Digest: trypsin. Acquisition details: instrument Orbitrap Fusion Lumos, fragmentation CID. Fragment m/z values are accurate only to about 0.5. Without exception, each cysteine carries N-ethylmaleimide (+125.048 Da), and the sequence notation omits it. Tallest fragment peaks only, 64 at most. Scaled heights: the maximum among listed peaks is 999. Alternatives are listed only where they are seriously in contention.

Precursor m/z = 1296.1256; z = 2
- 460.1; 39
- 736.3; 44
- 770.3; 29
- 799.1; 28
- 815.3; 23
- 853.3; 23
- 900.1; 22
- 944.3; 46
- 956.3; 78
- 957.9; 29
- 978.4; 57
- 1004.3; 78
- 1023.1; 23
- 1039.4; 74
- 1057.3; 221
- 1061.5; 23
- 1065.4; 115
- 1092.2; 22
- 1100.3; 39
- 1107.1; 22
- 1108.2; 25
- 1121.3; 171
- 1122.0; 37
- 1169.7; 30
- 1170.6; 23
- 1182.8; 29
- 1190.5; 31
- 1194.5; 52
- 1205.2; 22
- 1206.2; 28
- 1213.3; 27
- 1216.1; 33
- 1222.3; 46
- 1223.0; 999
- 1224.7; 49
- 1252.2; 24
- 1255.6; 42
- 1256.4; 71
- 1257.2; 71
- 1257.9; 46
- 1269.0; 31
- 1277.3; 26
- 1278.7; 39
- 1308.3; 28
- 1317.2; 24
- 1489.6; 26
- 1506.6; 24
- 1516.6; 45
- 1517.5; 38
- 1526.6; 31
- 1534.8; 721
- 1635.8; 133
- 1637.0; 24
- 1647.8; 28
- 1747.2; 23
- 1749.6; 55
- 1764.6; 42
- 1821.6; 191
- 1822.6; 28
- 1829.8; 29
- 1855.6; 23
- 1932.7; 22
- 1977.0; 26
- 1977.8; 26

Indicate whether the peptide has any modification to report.
No, there is none to report.

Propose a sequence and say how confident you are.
{"LIEVEWGETPENESGGQYLAELK": "secure, 99%"}

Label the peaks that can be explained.
1534.8 is y14+ | 1057.3 is b9+ | 1821.6 is y17+ | 1635.8 is y15+ | 1065.4 is y10+ | 956.3 is b8+ | 1004.3 is y18++ | 1039.4 is b9-H2O+ | 978.4 is y9+ | 1194.5 is y11+ | 1516.6 is y14-H2O+ | 736.3 is y6+ | 1255.6 is a11+ | 1764.6 is y16+ | 460.1 is y4+ | 1526.6 is b13+ | 770.3 is b6+ | 1822.6 is y17+ iso1 | 1855.6 is b17+

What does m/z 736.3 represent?
The peak at m/z 736.3 is y6+: the last 6 residues (YLAELK), charge 1+.

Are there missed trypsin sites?
Zero missed sites.

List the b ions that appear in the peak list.
b6, b8, b9, b13 and b17.